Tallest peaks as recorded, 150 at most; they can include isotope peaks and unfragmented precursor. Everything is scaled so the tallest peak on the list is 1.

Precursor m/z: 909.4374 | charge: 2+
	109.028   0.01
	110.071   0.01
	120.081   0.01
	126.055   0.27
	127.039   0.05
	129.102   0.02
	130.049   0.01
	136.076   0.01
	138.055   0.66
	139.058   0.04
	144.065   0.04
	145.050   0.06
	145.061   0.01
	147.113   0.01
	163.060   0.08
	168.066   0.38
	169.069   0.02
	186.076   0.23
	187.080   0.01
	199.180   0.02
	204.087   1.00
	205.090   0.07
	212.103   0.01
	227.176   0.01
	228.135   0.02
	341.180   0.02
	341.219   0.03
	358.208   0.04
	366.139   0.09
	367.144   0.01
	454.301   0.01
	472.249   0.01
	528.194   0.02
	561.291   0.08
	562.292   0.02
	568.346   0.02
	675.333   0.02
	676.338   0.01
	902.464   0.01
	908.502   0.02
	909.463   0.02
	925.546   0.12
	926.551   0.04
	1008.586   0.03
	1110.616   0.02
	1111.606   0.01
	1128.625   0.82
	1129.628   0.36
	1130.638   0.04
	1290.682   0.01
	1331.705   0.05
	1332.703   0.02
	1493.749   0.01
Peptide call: LLNINPN[Glycan:HexNAc2Hex3]K - 90%
Modified residues: an N-glycan of composition HexNAc2Hex3 on N7
Molecular formula: C75H128N14O37
Monoisotopic mass: 1816.8565 Da
Matched intensity: 85%
Bond coverage: 2 of 7
Protein match: Lysosome-associated membrane glycoprotein 1 (LAMP1, P11279)
Annotated peaks:
129.102	y1-H2O+
138.055	ox HexNAc fragment
139.058	ox HexNAc fragment iso1
144.065	ox HexNAc fragment
168.066	ox HexNAc-2H2O
169.069	ox HexNAc-2H2O iso1
186.076	ox HexNAc-H2O
187.080	ox HexNAc-H2O iso1
199.180	a2+
204.087	ox HexNAc
205.090	ox HexNAc iso1
212.103	int NP
228.135	int LN
341.180	y3-NH3+
341.219	b3+
358.208	y3+
366.139	ox HexHexNAc
367.144	ox HexHexNAc iso1
528.194	ox Hex2HexNAc
568.346	b5+
925.546	Y0+
926.551	Y0+ iso1
1128.625	Y1+
1129.628	Y1+ iso1
1130.638	Y1+ iso2
1331.705	Y2+
1332.703	Y2+ iso1

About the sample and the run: The sample was prepared from Homo sapiens. The sample: material: skin stratum corneum (tape strip); clinical group: actinic keratosis lesion. enzyme=trypsin. Run on Q Exactive, fragmented with HCD.